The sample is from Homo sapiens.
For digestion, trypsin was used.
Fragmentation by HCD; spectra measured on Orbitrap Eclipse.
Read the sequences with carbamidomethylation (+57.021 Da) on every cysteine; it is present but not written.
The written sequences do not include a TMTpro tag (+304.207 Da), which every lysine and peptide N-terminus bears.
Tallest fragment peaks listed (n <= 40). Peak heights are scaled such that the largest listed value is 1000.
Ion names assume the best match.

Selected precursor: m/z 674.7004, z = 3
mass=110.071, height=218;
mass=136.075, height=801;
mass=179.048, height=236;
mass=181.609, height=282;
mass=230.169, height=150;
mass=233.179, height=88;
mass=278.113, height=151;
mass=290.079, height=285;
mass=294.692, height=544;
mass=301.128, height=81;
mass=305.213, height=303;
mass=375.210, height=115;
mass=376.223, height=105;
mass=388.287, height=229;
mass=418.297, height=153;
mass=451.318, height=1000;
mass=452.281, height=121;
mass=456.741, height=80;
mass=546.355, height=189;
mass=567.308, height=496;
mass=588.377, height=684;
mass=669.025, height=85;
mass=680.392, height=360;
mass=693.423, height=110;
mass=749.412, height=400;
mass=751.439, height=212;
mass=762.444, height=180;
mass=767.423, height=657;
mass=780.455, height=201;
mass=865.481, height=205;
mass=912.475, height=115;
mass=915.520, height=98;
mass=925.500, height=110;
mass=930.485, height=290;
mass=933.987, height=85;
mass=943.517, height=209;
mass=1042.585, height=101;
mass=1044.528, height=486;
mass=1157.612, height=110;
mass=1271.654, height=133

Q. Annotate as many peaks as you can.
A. 110.071 immonium H, 136.075 immonium Y, 278.113 int YN, 294.692 y_2^2, 301.128 int YH, 305.213 whole tag, 376.223 y_3^2, 451.318 y_1, 452.281 b_1, 567.308 b_2, 588.377 y_2, 669.025 p-17^3, 680.392 b_3, 749.412 b_4-18, 751.439 y_3, 767.423 b_4, 865.481 y_4, 912.475 b_5-18, 930.485 b_5, 1044.528 b_6, 1157.612 b_7, 1271.654 b_8

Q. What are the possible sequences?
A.
1. FDLSYNLNYHK, probability 99%

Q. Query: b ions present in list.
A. b1, b2, b3, b4, b5, b6, b7 and b8.

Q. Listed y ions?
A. y1, y2, y3 and y4.

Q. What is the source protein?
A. Mitofusin-1 (MFN1, Q8IWA4), residues 501 to 511.

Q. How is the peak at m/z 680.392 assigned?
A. That peak, m/z 680.392, is b_3: the first 3 residues (FDL), charge 1+.